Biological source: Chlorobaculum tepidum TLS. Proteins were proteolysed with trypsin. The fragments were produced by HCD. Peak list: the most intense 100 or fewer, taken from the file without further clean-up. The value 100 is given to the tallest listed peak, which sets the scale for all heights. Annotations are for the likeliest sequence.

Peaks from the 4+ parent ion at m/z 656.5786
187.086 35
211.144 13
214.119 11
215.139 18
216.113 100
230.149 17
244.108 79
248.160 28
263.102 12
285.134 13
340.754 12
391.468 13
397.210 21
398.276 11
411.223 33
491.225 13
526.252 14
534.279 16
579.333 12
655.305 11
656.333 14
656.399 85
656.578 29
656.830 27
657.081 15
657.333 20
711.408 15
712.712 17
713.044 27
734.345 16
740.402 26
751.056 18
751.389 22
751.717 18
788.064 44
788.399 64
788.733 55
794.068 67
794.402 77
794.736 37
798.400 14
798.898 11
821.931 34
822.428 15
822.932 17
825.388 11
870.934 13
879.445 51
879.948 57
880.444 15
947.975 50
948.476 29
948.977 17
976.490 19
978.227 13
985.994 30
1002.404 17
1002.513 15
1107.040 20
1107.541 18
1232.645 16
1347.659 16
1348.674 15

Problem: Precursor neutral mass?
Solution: 2622.285 Da [(m/z − 1.00728) × 4].

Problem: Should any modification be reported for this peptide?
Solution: No.

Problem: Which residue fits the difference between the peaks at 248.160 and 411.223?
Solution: The distance between the peaks is 163.063, which fits the residue mass of tyrosine (Y), 163.063.

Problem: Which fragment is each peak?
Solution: 216.113 a2, 244.108 b2, 794.402 y19^3 13C, 794.068 y19^3, 879.948 y14^2 13C, 879.445 y14^2, 947.975 y15^2, 794.736 y19^3 13C2, 821.931 y13^2, 411.223 y3, 656.578 parent^4, 948.476 y15^2 13C, 248.160 y2, 656.830 parent^4 13C, 713.044 y17^3 13C, 740.402 y12^2, 751.389 y18^3 13C, 657.333 parent^4 13C3, 1107.040 b18^2, 751.056 y18^3, 1107.541 b18^2 13C, 751.717 y18^3 13C2, 712.712 y17^3, 230.149 y2-18, 822.932 y13^2 13C2, 948.977 y15^2 13C2, 880.444 y14^2 13C2, 657.081 parent^4 13C2, 822.428 y13^2 13C, 526.252 y4, 491.225 b8^2, 870.934 y14-17^2, 211.144 internal PI, 263.102 internal FD

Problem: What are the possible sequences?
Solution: GWEDKLHDYAIRPIQQFDYTK [secure]

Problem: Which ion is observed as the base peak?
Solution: m/z 216.113 is labelled a2, which refers to the first 2 residues (GW), charge 1+, minus CO.

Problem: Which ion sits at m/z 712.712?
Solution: What appears at m/z 712.712 is y17^3, namely the last 17 residues (KLHDYAIRPIQQFDYTK), charge 3+.

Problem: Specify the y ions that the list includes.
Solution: y2, y3, y4, y12, y13, y14, y15, y17, y18 and y19.

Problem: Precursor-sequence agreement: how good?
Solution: m/z calculated: 656.5789. Resulting error: -0.5 ppm.